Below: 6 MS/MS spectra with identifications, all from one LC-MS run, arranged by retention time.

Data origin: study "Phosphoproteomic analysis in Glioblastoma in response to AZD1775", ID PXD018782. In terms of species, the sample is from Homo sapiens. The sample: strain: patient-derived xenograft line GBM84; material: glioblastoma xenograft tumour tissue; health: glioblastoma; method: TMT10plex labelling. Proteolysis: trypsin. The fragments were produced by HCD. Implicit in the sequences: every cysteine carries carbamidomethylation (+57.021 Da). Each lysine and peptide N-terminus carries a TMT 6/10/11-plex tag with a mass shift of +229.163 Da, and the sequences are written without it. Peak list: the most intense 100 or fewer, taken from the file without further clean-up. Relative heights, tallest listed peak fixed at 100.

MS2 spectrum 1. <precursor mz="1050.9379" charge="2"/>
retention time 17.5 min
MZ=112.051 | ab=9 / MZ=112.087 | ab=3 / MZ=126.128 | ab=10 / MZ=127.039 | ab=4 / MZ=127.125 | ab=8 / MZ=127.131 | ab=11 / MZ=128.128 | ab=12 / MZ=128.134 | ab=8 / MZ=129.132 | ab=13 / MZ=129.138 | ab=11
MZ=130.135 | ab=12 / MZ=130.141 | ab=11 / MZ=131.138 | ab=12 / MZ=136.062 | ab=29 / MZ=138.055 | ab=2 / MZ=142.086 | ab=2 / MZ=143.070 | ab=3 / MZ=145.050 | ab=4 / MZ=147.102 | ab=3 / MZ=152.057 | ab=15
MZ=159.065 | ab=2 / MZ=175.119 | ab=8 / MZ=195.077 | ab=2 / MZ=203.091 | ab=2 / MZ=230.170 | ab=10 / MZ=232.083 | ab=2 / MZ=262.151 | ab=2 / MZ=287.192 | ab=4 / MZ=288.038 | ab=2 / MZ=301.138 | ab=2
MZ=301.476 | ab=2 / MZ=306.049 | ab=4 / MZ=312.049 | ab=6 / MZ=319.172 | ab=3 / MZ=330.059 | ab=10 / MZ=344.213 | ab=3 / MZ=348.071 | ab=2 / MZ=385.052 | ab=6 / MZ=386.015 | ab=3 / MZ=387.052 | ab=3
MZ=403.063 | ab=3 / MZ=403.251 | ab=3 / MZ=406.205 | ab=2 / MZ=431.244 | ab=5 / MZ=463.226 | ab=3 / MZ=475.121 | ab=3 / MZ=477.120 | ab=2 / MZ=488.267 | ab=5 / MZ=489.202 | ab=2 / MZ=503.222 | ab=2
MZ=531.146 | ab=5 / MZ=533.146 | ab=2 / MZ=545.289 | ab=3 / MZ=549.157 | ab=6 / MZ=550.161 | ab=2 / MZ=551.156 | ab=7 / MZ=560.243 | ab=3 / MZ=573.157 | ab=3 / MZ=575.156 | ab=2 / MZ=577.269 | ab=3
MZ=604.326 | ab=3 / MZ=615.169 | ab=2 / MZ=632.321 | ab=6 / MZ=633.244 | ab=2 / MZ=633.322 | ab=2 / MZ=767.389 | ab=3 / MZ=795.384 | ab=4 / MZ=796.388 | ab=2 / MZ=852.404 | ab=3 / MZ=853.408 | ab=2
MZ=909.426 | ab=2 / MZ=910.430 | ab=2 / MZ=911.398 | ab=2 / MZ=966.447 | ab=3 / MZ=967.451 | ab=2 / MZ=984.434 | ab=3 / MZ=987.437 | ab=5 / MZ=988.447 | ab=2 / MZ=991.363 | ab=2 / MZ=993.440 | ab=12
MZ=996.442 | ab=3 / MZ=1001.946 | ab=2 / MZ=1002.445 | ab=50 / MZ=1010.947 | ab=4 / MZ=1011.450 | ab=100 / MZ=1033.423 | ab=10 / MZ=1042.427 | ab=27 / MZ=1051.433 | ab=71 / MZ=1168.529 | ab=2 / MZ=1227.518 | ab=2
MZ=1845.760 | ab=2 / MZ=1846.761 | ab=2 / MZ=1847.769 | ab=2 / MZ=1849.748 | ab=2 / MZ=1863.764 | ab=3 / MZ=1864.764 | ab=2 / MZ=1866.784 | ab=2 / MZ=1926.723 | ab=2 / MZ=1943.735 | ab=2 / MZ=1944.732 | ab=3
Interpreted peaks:
175.119,y1+ +R
262.151,y2+ +S
319.172,y3+ +G
406.205,y4+ +S
463.226,y5+ +G
577.269,y7+ +GG
911.398,y11+
287.192,b1+ +G
344.213,b2+ +G
431.244,b3+ +S
488.267,b4+ +G
545.289,b5+ +G
632.321,b6+ +S
795.384,b7+ +Y
852.404,b8+ +G
909.426,b9+ +G
966.447,b10+ +G
503.222,y6-NH3+
560.243,y7-NH3+
403.251,a3+
604.326,a6+
767.389,a7+
1001.946,prec-H3PO4++
1042.427,prec-NH3++
112.087,immonium R-NH3
230.170,whole tag
126.128,reporter ion
127.125,reporter ion
127.131,reporter ion
128.128,reporter ion
128.134,reporter ion
129.132,reporter ion
129.138,reporter ion
130.135,reporter ion
130.141,reporter ion
131.138,reporter ion
633.322,b6+ M+1
796.388,b7+ M+1
853.408,b8+ M+1
910.430,b9+ M+1
967.451,b10+ M+1
Ranking:
#1 GGSGGSYGGGGS(+79.97)GGGYGGGSGSR (confidence 0.90)
#2 GGSGGSYGGGGSGGGY(+79.97)GGGSGSR (confidence 0.10)
Modifications: phosphorylation on S12 | Monoisotopic mass: 2099.8497 Da | Precursor mass error: +5.5 ppm | Backbone bonds with an ion: 17 of 22

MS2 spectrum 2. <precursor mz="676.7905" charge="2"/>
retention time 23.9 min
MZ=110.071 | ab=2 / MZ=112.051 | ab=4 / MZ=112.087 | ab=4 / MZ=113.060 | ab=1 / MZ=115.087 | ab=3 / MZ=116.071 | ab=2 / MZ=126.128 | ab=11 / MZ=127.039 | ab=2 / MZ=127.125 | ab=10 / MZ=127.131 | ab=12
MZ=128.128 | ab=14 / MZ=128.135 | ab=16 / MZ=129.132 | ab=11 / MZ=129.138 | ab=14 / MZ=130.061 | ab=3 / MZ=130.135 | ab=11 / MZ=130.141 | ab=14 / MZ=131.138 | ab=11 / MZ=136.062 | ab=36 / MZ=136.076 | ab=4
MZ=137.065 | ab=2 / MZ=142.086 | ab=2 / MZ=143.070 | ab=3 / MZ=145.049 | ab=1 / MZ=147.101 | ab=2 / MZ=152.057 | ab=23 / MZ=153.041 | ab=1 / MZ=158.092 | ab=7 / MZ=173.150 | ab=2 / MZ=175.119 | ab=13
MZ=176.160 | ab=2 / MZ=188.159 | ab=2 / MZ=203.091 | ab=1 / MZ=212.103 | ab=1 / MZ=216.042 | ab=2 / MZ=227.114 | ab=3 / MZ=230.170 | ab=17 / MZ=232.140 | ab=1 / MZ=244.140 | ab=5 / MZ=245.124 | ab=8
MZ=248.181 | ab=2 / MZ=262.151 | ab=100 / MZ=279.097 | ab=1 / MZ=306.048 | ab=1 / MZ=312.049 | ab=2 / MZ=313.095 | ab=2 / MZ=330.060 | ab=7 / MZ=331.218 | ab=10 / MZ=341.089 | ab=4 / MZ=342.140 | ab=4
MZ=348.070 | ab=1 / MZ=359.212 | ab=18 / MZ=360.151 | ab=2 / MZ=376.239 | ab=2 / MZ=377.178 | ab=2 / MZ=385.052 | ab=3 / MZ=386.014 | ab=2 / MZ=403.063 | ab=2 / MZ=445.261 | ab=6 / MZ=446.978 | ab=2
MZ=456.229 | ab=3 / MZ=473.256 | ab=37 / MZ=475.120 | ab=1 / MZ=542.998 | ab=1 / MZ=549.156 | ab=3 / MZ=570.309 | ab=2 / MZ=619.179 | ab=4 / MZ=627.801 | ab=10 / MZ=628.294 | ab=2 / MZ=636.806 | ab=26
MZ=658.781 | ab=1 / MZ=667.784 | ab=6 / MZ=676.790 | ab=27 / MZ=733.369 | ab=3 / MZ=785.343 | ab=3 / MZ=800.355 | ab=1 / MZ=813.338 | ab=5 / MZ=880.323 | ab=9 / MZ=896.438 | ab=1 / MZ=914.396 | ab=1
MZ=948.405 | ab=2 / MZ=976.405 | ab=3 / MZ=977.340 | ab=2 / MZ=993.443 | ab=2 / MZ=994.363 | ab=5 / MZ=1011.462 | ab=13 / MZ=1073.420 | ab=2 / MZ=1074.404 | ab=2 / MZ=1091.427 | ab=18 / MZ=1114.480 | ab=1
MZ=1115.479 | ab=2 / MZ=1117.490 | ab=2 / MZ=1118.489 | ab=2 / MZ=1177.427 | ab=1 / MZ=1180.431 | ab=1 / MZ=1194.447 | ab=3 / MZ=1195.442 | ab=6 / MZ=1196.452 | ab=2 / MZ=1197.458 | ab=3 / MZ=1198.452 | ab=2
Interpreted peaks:
175.119,y1+ +R
262.151,y2+ +S
377.178,y3+ +D
880.323,y6+ +PY(+79.97)Y
994.363,y7+ +N
359.212,b1+ +E
473.256,b2+ +N
570.309,b3+ +P
813.338,b4+ +Y(+79.97)
976.405,b5+ +Y
1091.427,b6+ +D
158.092,y1-NH3+
244.140,y2-H2O+
245.124,y2-NH3+
360.151,y3-NH3+
977.340,y7-NH3+
456.229,b2-NH3+
1073.420,b6-H2O+
1074.404,b6-NH3+
331.218,a1+
445.261,a2+
785.343,a4+
948.405,a5+
627.801,prec-H3PO4++
667.784,prec-H2O++
676.790,prec++
212.103,NP internal
279.097,YD internal
313.095,PY(+79.97)-CO internal
341.089,PY(+79.97) internal
619.179,PY(+79.97)YD internal
112.087,immonium R-NH3
136.076,immonium Y
216.042,immonium Y(ph)
230.170,whole tag
126.128,reporter ion
127.125,reporter ion
127.131,reporter ion
128.128,reporter ion
128.135,reporter ion
129.132,reporter ion
129.138,reporter ion
130.135,reporter ion
130.141,reporter ion
131.138,reporter ion
Ranking:
#1 ENPY(+79.97)YDSR (confidence 0.90)
#2 ENPYY(+79.97)DSR (confidence 0.05)
Modifications: phosphorylation on Y4 | Monoisotopic mass: 1351.5649 Da | Precursor mass error: +1.2 ppm | Backbone bonds with an ion: 7 of 7

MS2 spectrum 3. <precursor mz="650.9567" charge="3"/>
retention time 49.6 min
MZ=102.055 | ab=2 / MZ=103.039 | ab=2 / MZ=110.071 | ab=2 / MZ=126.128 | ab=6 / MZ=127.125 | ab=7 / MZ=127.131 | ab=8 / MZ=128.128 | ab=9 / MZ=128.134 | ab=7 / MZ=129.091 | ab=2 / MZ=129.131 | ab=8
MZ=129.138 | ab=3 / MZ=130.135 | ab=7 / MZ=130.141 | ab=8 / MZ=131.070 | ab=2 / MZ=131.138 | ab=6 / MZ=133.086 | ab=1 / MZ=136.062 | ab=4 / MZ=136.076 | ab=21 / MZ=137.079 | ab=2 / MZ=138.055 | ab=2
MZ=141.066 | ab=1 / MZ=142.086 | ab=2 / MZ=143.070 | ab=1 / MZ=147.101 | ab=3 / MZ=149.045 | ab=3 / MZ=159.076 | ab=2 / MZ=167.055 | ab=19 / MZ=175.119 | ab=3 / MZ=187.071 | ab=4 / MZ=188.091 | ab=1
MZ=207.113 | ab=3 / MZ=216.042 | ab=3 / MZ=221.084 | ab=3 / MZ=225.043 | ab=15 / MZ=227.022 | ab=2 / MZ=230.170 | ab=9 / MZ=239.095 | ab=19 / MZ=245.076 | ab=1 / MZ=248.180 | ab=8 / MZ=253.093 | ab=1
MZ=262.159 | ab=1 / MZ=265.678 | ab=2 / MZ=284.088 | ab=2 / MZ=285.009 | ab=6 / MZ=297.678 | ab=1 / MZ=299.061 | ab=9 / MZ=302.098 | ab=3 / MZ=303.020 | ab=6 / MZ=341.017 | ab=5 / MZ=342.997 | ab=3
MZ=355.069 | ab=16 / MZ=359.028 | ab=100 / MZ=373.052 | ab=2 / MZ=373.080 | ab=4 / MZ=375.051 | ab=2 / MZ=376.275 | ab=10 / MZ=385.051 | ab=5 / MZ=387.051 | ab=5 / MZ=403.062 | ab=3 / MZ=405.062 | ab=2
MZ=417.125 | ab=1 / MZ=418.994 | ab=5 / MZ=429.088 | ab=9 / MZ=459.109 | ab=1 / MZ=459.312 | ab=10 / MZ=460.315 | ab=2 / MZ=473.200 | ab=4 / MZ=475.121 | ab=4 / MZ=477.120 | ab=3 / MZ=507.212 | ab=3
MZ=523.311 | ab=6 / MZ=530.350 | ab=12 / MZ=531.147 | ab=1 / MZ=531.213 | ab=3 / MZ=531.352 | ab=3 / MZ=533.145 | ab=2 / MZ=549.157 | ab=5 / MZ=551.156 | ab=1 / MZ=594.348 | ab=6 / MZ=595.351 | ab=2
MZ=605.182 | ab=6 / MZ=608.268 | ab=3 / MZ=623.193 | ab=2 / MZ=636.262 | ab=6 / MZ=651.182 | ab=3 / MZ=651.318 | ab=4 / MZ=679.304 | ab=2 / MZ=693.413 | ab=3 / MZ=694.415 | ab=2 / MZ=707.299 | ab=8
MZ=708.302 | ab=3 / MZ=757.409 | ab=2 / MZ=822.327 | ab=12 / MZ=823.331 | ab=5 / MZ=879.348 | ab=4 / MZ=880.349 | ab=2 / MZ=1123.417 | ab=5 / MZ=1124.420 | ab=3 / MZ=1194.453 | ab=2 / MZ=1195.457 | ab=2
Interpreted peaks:
376.275,y1+ +K
523.311,y2+ +M(+15.99)
262.159,y2++
594.348,y3+ +A
297.678,y3++
757.409,y4+ +Y
473.200,b1+ +Y(+79.97)
636.262,b2+ +Y
707.299,b3+ +A
822.327,b4+ +D
879.348,b5+ +G
1123.417,b7+ +ED
1194.453,b8+ +A
459.312,y2-CH4SO+
530.350,y3-CH4SO+
265.678,y3-CH4SO++
693.413,y4-CH4SO+
608.268,a2+
679.304,a3+
102.055,immonium E
136.076,immonium Y
216.042,immonium Y(ph)
230.170,whole tag
126.128,reporter ion
127.125,reporter ion
127.131,reporter ion
128.128,reporter ion
128.134,reporter ion
129.131,reporter ion
129.138,reporter ion
130.135,reporter ion
130.141,reporter ion
131.138,reporter ion
137.079,immonium Y M+1
460.315,y2-CH4SO+ M+1
531.352,y3-CH4SO+ M+1
595.351,y3+ M+1
694.415,y4-CH4SO+ M+1
708.302,b3+ M+1
823.331,b4+ M+1
880.349,b5+ M+1
1124.420,b7+ M+1
1195.457,b8+ M+1
Ranking:
#1 Y(+79.97)YADGEDAYAM(+15.99)K (confidence 0.90)
#2 YY(+79.97)ADGEDAYAM(+15.99)K (confidence 0.05)
Modifications: phosphorylation on Y1 and oxidation on M11 | Monoisotopic mass: 1949.8524 Da | Precursor mass error: -2.1 ppm | Backbone bonds with an ion: 10 of 11

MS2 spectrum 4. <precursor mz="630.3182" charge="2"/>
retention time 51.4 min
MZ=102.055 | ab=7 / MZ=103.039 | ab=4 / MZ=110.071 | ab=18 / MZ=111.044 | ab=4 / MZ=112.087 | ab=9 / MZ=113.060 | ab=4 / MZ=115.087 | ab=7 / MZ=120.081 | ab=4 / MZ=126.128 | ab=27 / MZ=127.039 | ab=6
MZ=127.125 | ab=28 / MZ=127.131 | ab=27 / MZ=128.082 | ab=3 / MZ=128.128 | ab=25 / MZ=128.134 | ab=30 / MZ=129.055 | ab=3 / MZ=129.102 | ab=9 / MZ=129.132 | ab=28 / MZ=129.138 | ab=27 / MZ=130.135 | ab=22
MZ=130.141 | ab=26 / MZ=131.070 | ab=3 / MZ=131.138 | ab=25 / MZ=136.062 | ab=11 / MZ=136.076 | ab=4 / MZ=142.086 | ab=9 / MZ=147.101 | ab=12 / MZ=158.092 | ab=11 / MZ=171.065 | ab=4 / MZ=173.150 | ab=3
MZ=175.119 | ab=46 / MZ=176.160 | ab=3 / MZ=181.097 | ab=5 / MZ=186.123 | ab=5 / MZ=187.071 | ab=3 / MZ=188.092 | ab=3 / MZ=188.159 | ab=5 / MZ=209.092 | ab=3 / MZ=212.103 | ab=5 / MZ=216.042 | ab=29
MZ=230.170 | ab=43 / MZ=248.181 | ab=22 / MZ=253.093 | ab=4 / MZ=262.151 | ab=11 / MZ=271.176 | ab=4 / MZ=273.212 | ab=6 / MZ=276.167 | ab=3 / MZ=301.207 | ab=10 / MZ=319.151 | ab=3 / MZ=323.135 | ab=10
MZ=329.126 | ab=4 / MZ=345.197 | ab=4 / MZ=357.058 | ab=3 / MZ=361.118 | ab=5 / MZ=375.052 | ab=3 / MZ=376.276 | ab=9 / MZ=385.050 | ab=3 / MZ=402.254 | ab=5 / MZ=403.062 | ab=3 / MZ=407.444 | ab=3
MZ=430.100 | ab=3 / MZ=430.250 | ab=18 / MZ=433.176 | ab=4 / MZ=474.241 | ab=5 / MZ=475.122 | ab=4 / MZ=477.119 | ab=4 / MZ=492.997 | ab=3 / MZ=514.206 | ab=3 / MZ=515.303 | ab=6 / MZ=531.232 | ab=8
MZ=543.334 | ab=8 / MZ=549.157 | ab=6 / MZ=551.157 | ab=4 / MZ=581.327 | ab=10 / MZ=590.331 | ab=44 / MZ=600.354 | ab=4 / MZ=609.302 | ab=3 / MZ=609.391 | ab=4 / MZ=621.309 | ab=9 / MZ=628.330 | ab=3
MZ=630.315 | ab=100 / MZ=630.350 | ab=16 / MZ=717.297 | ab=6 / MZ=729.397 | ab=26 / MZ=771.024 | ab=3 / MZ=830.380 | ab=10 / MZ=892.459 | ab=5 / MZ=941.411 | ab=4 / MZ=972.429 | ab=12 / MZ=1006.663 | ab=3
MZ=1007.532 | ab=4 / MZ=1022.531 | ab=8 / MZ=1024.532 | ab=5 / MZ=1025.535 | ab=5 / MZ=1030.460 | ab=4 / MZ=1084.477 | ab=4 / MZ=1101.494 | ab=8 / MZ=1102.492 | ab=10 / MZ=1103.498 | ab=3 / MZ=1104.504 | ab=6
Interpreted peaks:
175.119,y1+ +R
531.232,y3+ +Y(+79.97)I
717.297,y5+ +GE
830.380,y6+ +L
301.207,b1+ +A
430.250,b2+ +E
543.334,b3+ +L
600.354,b4+ +G
729.397,b5+ +E
972.429,b6+ +Y(+79.97)
158.092,y1-NH3+
271.176,y2-NH3+
514.206,y3-NH3+
941.411,y7-H2O+
273.212,a1+
402.254,a2+
581.327,prec-H3PO4++
621.309,prec-H2O++
630.315,prec++
430.100,GEY(+79.97) internal
102.055,immonium E
112.087,immonium R-NH3
136.076,immonium Y
216.042,immonium Y(ph)
230.170,whole tag
126.128,reporter ion
127.125,reporter ion
127.131,reporter ion
128.128,reporter ion
128.134,reporter ion
129.132,reporter ion
129.138,reporter ion
130.135,reporter ion
130.141,reporter ion
131.138,reporter ion
Ranking:
#1 AELGEY(+79.97)IR (confidence 0.99)
Modifications: phosphorylation on Y6 | Monoisotopic mass: 1258.6162 Da | Precursor mass error: +4.5 ppm | Backbone bonds with an ion: 7 of 7

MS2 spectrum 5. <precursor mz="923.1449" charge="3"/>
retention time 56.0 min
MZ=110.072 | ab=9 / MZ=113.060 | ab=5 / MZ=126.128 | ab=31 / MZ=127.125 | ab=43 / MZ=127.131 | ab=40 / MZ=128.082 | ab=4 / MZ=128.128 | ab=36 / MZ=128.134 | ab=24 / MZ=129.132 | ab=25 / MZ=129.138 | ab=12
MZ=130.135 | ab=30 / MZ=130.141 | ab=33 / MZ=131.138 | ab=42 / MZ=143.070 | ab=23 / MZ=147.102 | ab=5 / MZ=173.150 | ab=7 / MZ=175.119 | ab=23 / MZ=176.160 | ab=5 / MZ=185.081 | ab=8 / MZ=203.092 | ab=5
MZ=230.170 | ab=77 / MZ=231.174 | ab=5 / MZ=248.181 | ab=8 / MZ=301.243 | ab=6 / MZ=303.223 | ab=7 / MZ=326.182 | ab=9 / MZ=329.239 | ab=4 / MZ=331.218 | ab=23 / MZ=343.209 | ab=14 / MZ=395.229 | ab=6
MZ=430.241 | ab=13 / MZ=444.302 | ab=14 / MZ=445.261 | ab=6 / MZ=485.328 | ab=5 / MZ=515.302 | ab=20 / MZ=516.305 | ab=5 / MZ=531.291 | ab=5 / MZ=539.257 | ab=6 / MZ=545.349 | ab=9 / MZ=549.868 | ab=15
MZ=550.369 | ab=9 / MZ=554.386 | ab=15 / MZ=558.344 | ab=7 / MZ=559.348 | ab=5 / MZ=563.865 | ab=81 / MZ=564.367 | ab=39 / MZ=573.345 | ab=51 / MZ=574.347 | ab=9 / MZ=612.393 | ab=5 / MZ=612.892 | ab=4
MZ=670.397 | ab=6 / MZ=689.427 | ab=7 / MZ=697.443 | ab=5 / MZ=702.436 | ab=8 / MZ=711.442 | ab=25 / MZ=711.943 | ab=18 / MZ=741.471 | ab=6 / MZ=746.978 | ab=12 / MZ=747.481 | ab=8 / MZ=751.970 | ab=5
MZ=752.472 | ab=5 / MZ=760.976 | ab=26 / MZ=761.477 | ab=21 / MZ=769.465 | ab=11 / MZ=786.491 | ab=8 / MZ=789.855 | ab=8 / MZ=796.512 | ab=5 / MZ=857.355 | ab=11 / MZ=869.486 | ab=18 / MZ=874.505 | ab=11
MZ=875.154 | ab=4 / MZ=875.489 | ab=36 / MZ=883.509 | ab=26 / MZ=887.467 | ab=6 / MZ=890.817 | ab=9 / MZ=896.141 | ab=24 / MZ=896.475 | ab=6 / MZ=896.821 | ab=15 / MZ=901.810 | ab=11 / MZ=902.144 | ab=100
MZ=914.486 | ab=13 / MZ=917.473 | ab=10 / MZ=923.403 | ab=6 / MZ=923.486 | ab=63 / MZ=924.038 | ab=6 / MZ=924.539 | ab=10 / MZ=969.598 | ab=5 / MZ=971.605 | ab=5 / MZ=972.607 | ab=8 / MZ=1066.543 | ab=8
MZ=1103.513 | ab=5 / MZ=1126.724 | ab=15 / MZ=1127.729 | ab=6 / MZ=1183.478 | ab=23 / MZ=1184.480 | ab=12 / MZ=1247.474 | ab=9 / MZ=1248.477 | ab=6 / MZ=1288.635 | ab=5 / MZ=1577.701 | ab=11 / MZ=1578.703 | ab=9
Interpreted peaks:
175.119,y1+ +R
343.209,y3+ +PA
430.241,y4+ +S
531.291,y5+ +T
1247.474,y10+
331.218,b1+ +T
444.302,b2+ +L
573.345,b3+ +E
670.397,b4+ +P
769.465,b5+ +V
1126.724,b6+ +K
563.865,b6++
612.393,b7++ +P
711.442,b9++ +PT
760.976,b10++ +V
326.182,y3-NH3+
857.355,y7-CH4SO+
1183.478,y10-CH4SO+
1577.701,y14-CH4SO+
702.436,b9-H2O++
751.970,b10-H2O++
1288.635,b19-NH3++
303.223,a1+
545.349,a3+
741.471,a5+
901.810,prec-CH4SO+++
917.473,prec-NH3+++
395.229,PPTV internal
554.386,PVK internal
230.170,whole tag
126.128,reporter ion
127.125,reporter ion
127.131,reporter ion
128.128,reporter ion
128.134,reporter ion
129.132,reporter ion
129.138,reporter ion
130.135,reporter ion
130.141,reporter ion
131.138,reporter ion
231.174,whole tag M+1
564.367,b6++ M+1
574.347,b3+ M+1
612.892,b7++ M+1
711.943,b9++ M+1
752.472,b10-H2O++ M+1
761.477,b10++ M+1
1127.729,b6+ M+1
1184.480,y10-CH4SO+ M+1
1248.477,y10+ M+1
1578.703,y14-CH4SO+ M+1
Ranking:
#1 TLEPVKPPTVPNDY(+79.97)M(+15.99)TSPAR (confidence 0.99)
Modifications: phosphorylation on Y14 and oxidation on M15 | Monoisotopic mass: 2766.4069 Da | Precursor mass error: +2.2 ppm | Backbone bonds with an ion: 13 of 19

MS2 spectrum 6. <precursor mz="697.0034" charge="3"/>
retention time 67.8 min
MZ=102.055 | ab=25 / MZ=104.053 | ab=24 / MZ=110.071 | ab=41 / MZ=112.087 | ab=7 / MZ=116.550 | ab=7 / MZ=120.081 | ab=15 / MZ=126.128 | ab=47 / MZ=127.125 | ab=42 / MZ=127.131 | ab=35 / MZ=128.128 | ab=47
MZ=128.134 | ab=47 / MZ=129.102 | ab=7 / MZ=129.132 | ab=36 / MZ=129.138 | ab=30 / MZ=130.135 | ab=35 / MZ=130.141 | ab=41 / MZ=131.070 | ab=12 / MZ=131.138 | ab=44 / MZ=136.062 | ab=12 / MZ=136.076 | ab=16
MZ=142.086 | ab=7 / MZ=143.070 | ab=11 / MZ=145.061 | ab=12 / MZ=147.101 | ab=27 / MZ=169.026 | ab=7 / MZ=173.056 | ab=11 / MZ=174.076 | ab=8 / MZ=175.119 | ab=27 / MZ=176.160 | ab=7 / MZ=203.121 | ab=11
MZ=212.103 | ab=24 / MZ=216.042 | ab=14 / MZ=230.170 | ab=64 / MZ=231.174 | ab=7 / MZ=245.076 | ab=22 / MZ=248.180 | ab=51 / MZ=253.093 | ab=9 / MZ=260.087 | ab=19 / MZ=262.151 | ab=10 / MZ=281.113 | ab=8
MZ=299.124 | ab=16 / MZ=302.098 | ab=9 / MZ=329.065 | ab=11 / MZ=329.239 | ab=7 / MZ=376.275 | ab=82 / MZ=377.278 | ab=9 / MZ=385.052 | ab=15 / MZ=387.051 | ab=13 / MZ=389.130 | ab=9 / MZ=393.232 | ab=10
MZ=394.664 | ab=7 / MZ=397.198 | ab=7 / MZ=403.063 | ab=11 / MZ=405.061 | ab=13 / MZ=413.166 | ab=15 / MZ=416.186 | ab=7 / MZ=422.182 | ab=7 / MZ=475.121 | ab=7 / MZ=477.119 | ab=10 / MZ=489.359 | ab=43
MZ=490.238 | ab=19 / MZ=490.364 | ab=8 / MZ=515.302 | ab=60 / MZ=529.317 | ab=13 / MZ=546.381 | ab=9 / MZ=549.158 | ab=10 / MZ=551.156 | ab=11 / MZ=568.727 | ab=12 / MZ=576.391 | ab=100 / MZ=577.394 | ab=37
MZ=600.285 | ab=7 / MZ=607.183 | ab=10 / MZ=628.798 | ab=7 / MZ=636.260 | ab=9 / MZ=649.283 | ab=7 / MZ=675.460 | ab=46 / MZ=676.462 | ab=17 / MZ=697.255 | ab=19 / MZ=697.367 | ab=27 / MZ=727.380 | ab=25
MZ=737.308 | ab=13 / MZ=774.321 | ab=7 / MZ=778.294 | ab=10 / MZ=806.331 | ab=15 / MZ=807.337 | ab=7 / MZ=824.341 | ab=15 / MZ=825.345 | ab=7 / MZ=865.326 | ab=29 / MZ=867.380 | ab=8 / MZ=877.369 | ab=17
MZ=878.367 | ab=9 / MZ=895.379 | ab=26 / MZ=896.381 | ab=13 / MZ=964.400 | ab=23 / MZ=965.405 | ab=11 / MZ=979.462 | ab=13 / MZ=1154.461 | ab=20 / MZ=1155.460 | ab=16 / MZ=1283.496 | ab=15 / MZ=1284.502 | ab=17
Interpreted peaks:
376.275,y1+ +K
489.359,y2+ +L
576.391,y3+ +S
675.460,y4+ +V
393.232,b1+ +Y
636.260,b2+ +Y(+79.97)
737.308,b3+ +T
824.341,b4+ +S
895.379,b5+ +A
1154.461,b8+ +SGD
1283.496,b9+ +E
806.331,b4-H2O+
877.369,b5-H2O+
964.400,b6-H2O+
867.380,a5+
260.087,SGD internal
302.098,GDE internal
389.130,SGDE internal
102.055,immonium E
104.053,immonium M
136.076,immonium Y
216.042,immonium Y(ph)
230.170,whole tag
126.128,reporter ion
127.125,reporter ion
127.131,reporter ion
128.128,reporter ion
128.134,reporter ion
129.132,reporter ion
129.138,reporter ion
130.135,reporter ion
130.141,reporter ion
131.138,reporter ion
231.174,whole tag M+1
377.278,y1+ M+1
490.364,y2+ M+1
577.394,y3+ M+1
676.462,y4+ M+1
807.337,b4-H2O+ M+1
825.345,b4+ M+1
878.367,b5-H2O+ M+1
896.381,b5+ M+1
965.405,b6-H2O+ M+1
1155.460,b8+ M+1
1284.502,b9+ M+1
Ranking:
#1 YY(+79.97)TSASGDEMVSLK (confidence 0.90)
#2 Y(+79.97)YTSASGDEMVSLK (confidence 0.10)
Modifications: phosphorylation on Y2 | Monoisotopic mass: 2087.9892 Da | Precursor mass error: -0.4 ppm | Backbone bonds with an ion: 11 of 13